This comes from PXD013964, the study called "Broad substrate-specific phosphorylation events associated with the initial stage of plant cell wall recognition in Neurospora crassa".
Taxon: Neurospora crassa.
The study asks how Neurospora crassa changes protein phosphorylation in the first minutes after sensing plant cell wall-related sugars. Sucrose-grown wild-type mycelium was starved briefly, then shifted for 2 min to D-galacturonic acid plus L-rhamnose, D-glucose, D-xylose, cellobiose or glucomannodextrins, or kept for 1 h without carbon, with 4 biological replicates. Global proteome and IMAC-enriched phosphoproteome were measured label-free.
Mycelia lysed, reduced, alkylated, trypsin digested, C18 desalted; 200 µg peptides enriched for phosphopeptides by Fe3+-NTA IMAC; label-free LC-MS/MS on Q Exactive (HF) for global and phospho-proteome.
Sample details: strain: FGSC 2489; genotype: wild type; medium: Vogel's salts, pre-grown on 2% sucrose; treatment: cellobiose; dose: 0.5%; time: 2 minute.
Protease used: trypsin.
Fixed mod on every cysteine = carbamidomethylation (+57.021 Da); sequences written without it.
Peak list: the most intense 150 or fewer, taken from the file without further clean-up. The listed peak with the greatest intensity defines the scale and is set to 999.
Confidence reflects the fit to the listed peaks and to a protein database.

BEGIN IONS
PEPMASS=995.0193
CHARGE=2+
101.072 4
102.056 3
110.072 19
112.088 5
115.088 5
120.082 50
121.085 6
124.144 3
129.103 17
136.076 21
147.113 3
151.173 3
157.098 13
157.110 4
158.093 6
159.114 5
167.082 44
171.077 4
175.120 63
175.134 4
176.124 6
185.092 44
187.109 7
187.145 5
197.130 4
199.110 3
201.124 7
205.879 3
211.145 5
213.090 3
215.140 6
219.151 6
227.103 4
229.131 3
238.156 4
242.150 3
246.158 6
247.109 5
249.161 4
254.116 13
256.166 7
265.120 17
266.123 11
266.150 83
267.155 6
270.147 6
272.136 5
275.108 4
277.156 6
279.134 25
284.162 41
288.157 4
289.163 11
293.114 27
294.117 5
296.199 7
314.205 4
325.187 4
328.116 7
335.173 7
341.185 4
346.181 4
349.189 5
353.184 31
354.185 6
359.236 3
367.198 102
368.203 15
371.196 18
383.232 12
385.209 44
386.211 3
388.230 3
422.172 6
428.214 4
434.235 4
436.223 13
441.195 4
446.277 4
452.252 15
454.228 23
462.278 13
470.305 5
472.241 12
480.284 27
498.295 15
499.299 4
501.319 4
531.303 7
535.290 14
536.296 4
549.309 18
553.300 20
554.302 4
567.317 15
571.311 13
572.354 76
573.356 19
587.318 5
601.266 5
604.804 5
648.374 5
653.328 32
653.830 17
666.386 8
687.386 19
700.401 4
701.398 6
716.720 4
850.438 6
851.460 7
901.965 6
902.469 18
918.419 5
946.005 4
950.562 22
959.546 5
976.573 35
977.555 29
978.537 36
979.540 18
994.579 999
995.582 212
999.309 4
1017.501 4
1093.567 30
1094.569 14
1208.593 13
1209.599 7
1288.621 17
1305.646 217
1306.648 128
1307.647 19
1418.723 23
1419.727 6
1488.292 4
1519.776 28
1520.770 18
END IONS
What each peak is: y1+ +R at 175.120 | y2+ +N at 289.163 | y3+ +V at 388.230 | y4+ +L at 501.319 | y5+ +A at 572.354 | y6+ +D at 687.386 | y7+ +Y at 850.438 | y8+ +K at 978.537 | y9+ +D at 1093.567 | y10+ +D at 1208.593 | y10++ at 604.804 | y11+ +P at 1305.646 | y11++ at 653.328 | y12+ +I at 1418.723 | y13+ +T at 1519.776 | y16++ +PSV at 901.965 | b2+ +VS at 187.109 | b3+ +P at 284.162 | b4+ +S at 371.196 | b6+ +VT at 571.311 | y1-H2O+ at 157.110 | y1-NH3+ at 158.093 | y2-NH3+ at 272.136 | y11-NH3+ at 1288.621 | b3-H2O+ at 266.150 | b4-H2O+ at 353.184 | b5-H2O+ at 452.252 | b6-H2O+ at 553.300 | b7-H2O+ at 666.386 | a2+ at 159.114 | a3+ at 256.166 | int SP-CO at 157.098 | int SP-H2O at 167.082 | int SP at 185.092 | int TI-CO at 187.145 | int TI-H2O at 197.130 | int VT at 201.124 | int IP at 211.145 | int PD at 213.090 | int TI at 215.140 | int SVT-H2O at 270.147 | int SVT at 288.157 | int PDD at 328.116 | int PSVT at 385.209 | int PSVTI at 498.295 | immonium R-NH3 at 112.088 | immonium Y at 136.076 | y1+ iso1 at 176.124 | b3-H2O+ iso1 at 267.155 | b4-H2O+ iso1 at 354.185 | int PSVT iso1 at 386.211 | int PSVTI iso1 at 499.299 | b6-H2O+ iso1 at 554.302 | y5+ iso1 at 573.356 | y11++ iso1 at 653.830 | y8+ iso1 at 979.540 | y9+ iso1 at 1094.569 | y10+ iso1 at 1209.599 | y11+ iso1 at 1306.648 | y11+ iso2 at 1307.647 | y12+ iso1 at 1419.727 | y13+ iso1 at 1520.770
Call: VSPSVTIPDDKYDALVNR
Posterior probability: 99%
Modifications: none | Precursor mass error: +1.3 ppm | Bonds covered: 16 of 17 | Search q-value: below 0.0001 | From protein: Malate dehydrogenase (tca-16, U9WGI5) | Residues: 191-208 | Species: Neurospora crassa | Measured neutral mass: 1988.024 Da